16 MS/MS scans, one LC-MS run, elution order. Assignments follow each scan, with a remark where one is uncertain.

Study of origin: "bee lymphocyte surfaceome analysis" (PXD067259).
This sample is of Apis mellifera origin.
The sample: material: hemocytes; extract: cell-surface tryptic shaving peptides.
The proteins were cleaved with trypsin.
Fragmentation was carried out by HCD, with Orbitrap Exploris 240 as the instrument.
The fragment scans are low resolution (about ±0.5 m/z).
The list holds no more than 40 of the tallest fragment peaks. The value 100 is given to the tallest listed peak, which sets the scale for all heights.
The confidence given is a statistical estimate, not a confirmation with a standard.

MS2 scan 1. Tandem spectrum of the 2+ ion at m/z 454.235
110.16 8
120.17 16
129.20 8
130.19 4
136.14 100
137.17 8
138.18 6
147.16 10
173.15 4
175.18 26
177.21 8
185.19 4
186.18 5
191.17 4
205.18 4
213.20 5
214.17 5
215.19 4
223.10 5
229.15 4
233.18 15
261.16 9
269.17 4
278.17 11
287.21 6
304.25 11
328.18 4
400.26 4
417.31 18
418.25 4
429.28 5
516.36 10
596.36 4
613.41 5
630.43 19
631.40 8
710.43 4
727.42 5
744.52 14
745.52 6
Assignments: y1 175.18; y2 304.25; y3 417.31; y4 516.36; y5 630.43; y6 744.52; b2 278.17; y2-NH3 287.21; y3-NH3 400.26; y5-NH3 613.41; y6-NH3 727.42; b2-NH3 261.16; y3 isotope 418.25; y5 isotope 631.40; y6 isotope 745.52
Peptide: YNNVIER
Confidence: 98%
Mods: none; Elemental formula: C39H62N12O13; Backbone bonds with an ion: 6 of 6; Source protein: Transmembrane protein 53-A (552562, A0A7M7H1E8); Residues: 166-172; Protein's organism: Apis mellifera

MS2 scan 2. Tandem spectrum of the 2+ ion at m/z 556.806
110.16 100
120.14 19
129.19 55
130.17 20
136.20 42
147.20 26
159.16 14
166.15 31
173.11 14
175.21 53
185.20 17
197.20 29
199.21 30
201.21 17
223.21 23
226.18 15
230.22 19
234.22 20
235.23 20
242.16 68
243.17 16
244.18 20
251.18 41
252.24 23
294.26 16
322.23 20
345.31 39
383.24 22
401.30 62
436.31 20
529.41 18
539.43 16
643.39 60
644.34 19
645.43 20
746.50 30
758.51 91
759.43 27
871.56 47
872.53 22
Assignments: y1 175.21; y3 401.30; y4 529.41; y5 643.39; y5^2 322.23; y6 758.51; y7 871.56; y7^2 436.31; b2 129.19; b3 242.16; y3-H2O 383.24; y5 isotope 644.34; y6 isotope 759.43; y7 isotope 872.53
Peptide: GALLDNKPER
Confidence: 98%
Mods: none; Elemental formula: C47H81N15O16; Backbone bonds with an ion: 7 of 9; Source protein: Innexin (551165, A0A7M7MWB3); Residues: 151-160; Protein's organism: Apis mellifera

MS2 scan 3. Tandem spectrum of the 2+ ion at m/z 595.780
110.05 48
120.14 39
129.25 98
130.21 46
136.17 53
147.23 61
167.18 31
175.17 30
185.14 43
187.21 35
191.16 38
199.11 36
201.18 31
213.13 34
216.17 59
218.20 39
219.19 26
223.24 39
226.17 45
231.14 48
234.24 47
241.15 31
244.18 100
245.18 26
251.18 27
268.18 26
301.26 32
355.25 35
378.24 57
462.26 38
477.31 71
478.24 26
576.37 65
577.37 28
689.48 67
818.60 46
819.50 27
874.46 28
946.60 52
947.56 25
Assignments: y1 147.23; y2 244.18; y8 818.60; b5^2 251.18; y1-H2O 129.25; y2-H2O 226.17; b2-NH3 241.15; b3-H2O 355.25; y8 isotope 819.50
Peptide: EKDAGTTEDPK
Confidence: 70%

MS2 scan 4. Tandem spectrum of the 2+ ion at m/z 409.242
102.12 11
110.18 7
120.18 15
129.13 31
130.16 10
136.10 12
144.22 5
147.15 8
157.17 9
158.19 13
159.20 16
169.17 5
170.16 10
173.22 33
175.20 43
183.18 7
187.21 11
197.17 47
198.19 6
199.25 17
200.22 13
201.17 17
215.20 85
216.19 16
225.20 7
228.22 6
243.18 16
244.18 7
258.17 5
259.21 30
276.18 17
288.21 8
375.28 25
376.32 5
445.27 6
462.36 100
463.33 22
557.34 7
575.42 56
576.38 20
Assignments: y1 175.20; y2 276.18; y3 375.28; y4 462.36; y5 575.42; y5^2 288.21; b2 243.18; y1-H2O 157.17; y1-NH3 158.19; y2-H2O 258.17; y2-NH3 259.21; y4-NH3 445.27; y5-H2O 557.34; b2-H2O 225.20; a1 102.12; a2 215.20; y3 isotope 376.32; y4 isotope 463.33; y5 isotope 576.38
Peptide: EIISVTR
Confidence: 95%
Mods: none; Elemental formula: C35H64N10O12; Backbone bonds with an ion: 5 of 6; Source protein: Staphylococcal nuclease domain-containing protein 1 (LOC552259, A0A7M7R8D2); Residues: 755-761; Protein's organism: Apis mellifera

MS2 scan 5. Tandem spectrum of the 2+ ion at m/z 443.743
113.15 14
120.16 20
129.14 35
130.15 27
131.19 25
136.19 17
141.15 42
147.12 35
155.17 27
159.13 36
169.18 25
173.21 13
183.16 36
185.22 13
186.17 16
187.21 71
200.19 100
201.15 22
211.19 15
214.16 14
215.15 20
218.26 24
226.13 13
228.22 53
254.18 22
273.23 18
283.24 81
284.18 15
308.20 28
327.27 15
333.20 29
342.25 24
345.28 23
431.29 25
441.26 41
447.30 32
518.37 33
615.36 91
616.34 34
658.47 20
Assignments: y1 147.12; y2 333.20; y3 447.30; y4 518.37; y5 615.36; y5^2 308.20; y1-H2O 129.14; b2-H2O 141.15; b3-H2O 254.18; y5 isotope 616.34
Peptide: GTLPANWK
Confidence: 99%
Mods: none; Elemental formula: C41H63N11O11; Backbone bonds with an ion: 5 of 7; Source protein: Small ribosomal subunit protein uS15 (551867, A0A7M7R9U0); Residues: 133-140; Protein's organism: Apis mellifera

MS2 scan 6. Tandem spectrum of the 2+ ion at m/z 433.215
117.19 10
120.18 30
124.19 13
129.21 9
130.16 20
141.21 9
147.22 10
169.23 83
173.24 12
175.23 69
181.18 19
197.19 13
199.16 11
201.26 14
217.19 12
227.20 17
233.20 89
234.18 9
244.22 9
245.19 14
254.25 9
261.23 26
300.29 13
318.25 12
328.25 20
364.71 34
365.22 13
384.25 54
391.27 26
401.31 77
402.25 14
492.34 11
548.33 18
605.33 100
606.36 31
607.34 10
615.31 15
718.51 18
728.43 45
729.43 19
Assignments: y1 175.23; y3 401.31; y4 548.33; y5 605.33; y6 718.51; b2 261.23; b3 318.25; y3-NH3 384.25; b3-H2O 300.29; a2 233.20; y3 isotope 402.25; y5 isotope 606.36
Peptide: M[Oxidation]LGFPER
Confidence: 90%
Mods: oxidation on M1; Elemental formula: C38H60N10O11S; Backbone bonds with an ion: 5 of 6; Source protein: Hexamerin 70c (Hex70c, A0A8U1C2Y4); Residues: 599-605; Protein's organism: Apis mellifera

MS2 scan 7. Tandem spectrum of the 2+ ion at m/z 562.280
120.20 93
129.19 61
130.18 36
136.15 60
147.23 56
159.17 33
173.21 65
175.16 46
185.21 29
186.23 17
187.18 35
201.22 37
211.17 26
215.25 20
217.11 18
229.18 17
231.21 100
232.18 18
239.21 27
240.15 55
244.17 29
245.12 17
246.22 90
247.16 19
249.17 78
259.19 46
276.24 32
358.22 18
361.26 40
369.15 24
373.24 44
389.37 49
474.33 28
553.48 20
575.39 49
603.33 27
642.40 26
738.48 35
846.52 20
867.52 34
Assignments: y1 175.16; y2 276.24; y3 389.37; y4 575.39; y5 738.48; y6 867.52; b2-H2O 239.21; b2-NH3 240.15; b3-NH3 369.15; a2 229.18; a3 358.22; precursor-H2O^2 553.48; Imm-Y 136.15; Imm-W 159.17
Peptide: QQEYWITR
Confidence: 99%
Mods: none; Elemental formula: C51H74N14O15; Backbone bonds with an ion: 6 of 7; Source protein: Acyl-coenzyme A oxidase (LOC552757, A0A7M7MUI6); Residues: 135-142; Protein's organism: Apis mellifera

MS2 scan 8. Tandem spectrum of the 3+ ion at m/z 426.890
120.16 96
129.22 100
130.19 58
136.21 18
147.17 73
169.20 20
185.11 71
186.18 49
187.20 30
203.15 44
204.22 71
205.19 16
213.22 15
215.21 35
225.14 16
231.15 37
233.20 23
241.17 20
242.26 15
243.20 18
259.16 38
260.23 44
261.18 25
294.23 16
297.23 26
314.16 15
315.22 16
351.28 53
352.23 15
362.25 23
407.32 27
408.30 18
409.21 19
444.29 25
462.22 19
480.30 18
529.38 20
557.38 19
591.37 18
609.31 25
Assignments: y1 147.17; y2 204.22; y3 351.28; y4 480.30; y5 609.31; b3 315.22; b4 444.29; b5 557.38; y1-H2O 129.22; y5-H2O 591.37; b2-NH3 169.20; b3-H2O 297.23; b9-H2O^2 or a5 529.38; Imm-F 120.16; y3 isotope 352.23
Peptide: GKEEILEEFGK
Confidence: 90%
Mods: none; Elemental formula: C57H91N13O20; Backbone bonds with an ion: 8 of 10

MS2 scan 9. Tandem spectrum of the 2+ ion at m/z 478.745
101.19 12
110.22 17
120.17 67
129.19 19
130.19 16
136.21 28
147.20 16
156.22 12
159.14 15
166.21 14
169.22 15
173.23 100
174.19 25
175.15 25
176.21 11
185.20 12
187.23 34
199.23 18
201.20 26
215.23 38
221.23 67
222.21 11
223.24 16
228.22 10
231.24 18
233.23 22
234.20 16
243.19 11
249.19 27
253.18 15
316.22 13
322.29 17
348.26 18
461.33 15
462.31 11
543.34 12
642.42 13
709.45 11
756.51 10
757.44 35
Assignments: y1 175.15; y2 322.29; y6 756.51; b2 201.20; b3 316.22; a2 173.23; Imm-F 120.17; Imm-Y 136.21
Peptide: SIDVYGFR
Confidence: 25%

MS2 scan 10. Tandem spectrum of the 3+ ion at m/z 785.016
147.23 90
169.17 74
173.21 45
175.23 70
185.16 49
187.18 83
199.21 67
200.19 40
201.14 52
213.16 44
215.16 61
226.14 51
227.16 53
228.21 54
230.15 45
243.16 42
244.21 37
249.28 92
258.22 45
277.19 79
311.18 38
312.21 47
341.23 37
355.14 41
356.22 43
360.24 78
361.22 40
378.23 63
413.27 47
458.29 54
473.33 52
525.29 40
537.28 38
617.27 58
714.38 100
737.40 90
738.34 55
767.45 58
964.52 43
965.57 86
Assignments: none
Peptide: no confident match

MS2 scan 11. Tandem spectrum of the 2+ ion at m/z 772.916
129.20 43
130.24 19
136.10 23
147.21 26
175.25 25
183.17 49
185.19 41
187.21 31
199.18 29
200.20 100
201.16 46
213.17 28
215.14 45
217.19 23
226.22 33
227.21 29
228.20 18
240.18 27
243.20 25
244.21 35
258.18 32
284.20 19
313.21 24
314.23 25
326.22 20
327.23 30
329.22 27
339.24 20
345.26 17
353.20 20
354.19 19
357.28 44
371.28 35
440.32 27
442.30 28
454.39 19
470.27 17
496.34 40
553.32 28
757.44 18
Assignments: y1 147.21; b2 200.20; b3 313.21; b4 442.30; y1-H2O 129.20; y2-NH3 243.20; y4-NH3 470.27; b2-NH3 183.17
Peptide: AQIELNSNSTNLLK
Confidence: 60%

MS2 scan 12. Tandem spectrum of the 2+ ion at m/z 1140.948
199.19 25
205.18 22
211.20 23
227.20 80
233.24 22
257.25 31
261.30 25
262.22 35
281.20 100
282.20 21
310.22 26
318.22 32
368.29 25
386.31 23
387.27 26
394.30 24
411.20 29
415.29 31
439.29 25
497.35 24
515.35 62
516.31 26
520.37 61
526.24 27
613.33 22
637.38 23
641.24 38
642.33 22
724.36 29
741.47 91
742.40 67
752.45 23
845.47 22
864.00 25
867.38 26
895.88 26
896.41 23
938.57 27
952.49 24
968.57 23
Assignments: none
Peptide: not identified

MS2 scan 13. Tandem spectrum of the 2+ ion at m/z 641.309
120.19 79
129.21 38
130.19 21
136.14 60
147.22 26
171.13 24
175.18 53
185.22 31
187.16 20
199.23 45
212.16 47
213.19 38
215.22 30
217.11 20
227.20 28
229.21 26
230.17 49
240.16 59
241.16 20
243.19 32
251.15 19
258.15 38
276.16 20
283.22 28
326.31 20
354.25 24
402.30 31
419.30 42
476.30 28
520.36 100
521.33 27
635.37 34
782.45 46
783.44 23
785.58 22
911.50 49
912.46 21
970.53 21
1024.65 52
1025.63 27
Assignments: y1 175.18; y3 419.30; y4 520.36; y5 635.37; y6 782.45; y7 911.50; y8 1024.65; b2 258.15; y3-NH3 402.30; b2-H2O 240.16; b3-NH3 354.25; a2 230.17; Imm-F 120.19; y4 isotope 521.33; y6 isotope 783.44; y7 isotope 912.46; y8 isotope 1025.63
Peptide: QEIEFDTPFR
Confidence: 99%
Mods: none; Elemental formula: C58H84N14O19; Backbone bonds with an ion: 7 of 9; Source protein: FACT complex subunit (551612, A0A7M7TFV9); Residues: 799-808; Protein's organism: Apis mellifera

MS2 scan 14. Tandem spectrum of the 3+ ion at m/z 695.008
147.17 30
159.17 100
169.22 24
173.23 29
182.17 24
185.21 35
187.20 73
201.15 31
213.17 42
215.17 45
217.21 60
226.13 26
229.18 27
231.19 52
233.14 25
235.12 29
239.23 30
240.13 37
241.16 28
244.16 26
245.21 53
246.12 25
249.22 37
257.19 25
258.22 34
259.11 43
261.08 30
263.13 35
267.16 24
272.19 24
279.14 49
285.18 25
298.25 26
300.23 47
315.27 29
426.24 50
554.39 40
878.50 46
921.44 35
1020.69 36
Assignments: none
Peptide: not identified

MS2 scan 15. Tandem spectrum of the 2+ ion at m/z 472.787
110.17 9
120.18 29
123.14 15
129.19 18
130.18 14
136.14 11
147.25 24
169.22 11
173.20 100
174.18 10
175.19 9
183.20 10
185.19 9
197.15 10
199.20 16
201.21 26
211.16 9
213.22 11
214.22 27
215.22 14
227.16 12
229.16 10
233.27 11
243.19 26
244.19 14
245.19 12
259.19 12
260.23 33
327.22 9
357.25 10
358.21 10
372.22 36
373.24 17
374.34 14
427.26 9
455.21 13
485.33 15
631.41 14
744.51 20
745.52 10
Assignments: y1 147.25; y2 260.23; b2 259.19; b3 372.22; b4 485.33; y1-H2O 129.19; y2-NH3 243.19
Peptide: EELISLLK
Confidence: 80%
Not ruled out: DILTELLK (5%)
Another sequence also explains some of the peaks.

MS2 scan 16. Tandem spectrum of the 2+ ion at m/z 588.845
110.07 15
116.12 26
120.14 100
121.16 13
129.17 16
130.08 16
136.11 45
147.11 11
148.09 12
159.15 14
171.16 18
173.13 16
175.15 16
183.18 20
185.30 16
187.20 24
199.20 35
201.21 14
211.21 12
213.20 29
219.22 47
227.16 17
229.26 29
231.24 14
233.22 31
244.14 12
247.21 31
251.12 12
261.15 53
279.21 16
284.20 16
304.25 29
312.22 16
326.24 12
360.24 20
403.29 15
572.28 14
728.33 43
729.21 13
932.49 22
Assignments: none
Peptide: no confident match